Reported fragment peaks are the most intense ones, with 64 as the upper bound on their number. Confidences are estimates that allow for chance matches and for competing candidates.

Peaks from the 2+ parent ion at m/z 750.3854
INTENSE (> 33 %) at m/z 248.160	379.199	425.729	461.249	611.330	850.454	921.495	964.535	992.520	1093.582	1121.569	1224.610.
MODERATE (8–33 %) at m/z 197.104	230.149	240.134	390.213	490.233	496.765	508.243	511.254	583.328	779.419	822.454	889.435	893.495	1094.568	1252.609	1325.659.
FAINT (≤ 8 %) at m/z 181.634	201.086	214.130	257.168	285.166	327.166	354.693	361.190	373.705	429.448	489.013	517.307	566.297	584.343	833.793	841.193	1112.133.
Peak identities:
248.160,y2
379.199,y3
508.243,y4
889.435,y9
214.130,b2
285.166,b3
611.330,b7
354.693,b8^2
779.419,b9
390.213,b9^2
850.454,b10
425.729,b10^2
921.495,b11
461.249,b11^2
992.520,b12
496.765,b12^2
1121.569,b13
1252.609,b14
230.149,y2-H2O
361.190,y3-H2O
490.233,y4-H2O
197.104,b2-NH3
583.328,a7
822.454,a10
893.495,a11
964.535,a12
1093.582,a13
1224.610,a14
201.086,internal AE
240.134,internal APA
327.166,internal APTG
511.254,internal PAAAAE
Hits: {"GRAPTGAPAAAAEMTK": "near certain"}
Modified residues: none
Chemical formula: C62H106N20O21S
Calculated mass: 1498.7562 Da
Error: +0.0 ppm
Explained intensity: 89%
Bond coverage: 10 of 15
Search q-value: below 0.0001
Protein match: 5-methyltetrahydropteroyltriglutamate--homocysteine S-methyltransferase (LMXM_30_0010, E9B1E9)
Organism: Leishmania mexicana
Neutral mass: 1498.756 Da
Stretches of unproven order: G1-R2, P4-A7, T15-K16

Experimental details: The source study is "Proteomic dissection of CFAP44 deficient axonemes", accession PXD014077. Sample from Leishmania mexicana MHOM/GT/2001/U1103. Sample details: strain: MHOM/GT/2001/U1103 Cas9 T7; material: flagellar skeletons (axonemes) of promastigotes; genotype: parental (Cas9 T7); extract: detergent- and salt-insoluble flagellar skeleton fraction. Cleaved with trypsin. Instrument: Q Exactive; fragmentation: HCD.